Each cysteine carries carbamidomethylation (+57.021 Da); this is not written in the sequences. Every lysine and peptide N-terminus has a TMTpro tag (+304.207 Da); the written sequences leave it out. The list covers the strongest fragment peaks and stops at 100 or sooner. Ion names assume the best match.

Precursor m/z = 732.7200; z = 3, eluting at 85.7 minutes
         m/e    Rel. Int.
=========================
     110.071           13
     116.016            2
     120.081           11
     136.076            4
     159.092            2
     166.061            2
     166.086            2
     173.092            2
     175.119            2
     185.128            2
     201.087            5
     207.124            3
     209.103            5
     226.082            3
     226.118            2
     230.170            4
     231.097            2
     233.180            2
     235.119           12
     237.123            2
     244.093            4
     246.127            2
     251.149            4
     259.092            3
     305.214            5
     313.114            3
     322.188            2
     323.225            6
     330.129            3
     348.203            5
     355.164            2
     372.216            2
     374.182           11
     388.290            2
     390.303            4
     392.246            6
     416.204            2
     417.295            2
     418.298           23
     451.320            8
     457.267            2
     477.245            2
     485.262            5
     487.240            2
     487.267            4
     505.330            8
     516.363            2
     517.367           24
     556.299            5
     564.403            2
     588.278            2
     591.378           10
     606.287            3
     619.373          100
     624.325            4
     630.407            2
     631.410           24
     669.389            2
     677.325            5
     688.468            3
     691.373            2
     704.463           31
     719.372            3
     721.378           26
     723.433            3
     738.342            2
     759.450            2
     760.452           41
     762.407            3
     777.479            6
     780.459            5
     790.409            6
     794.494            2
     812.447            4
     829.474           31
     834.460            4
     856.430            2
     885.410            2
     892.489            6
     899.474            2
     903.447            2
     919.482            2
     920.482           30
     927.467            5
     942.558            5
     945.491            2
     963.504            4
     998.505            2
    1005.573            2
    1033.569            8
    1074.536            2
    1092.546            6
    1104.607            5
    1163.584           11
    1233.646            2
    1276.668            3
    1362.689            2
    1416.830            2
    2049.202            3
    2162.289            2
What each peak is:
166.09  y1 +F
237.12  y2 +A
374.18  y3 +H
487.27  y4 +I
624.33  y5 +H
721.38  y6 +P
834.46  y7 +L
963.50  y8 +E
1092.55  y9 +E
1163.58  y10 +A
1276.67  y11 +L
418.30  b1 +L
517.37  b2 +V
631.41  b3 +N
760.45  b4 +E
920.48  b5 +C
1033.57  b6 +L
1104.61  b7 +A
1233.65  b8 +E
1362.69  b9 +E
945.49  y8-H2O
1074.54  y9-H2O
390.30  a1
892.49  a5
1005.57  a6
173.09  int. AE-CO
185.13  int. LA
201.09  int. AE
207.12  int. PH-CO
209.10  int. HA
226.08  int. NE-H2O
231.10  int. EE-CO
235.12  int. PH
244.09  int. NE
251.15  int. HI
259.09  int. EE
322.19  int. IHA
330.13  int. AEE
348.20  int. LPH
477.25  int. ELPH
485.26  int. PHIH
556.30  int. PHIHA
110.07  imm(H)
120.08  imm(F)
305.21  intact tag
Top hit: LVNECLAEELPHIHAF, 0.99
PTMs: only the fixed ones; Calculated mass: 2195.1370 Da; Mass error: +0.5 ppm; Explained intensity: 52%; Backbone bonds with an ion: 15 of 15; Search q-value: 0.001

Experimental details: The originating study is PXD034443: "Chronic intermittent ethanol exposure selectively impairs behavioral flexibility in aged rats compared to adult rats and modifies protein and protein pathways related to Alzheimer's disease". The sample was sourced from Rattus norvegicus. Experimental condition: material: hippocampus; time: young adult (8 weeks old at start); tmt mix: ethanol gavage and water gavage rats; fraction: 21. Digestion of the proteins employed trypsin. Instrument used: Q Exactive HF.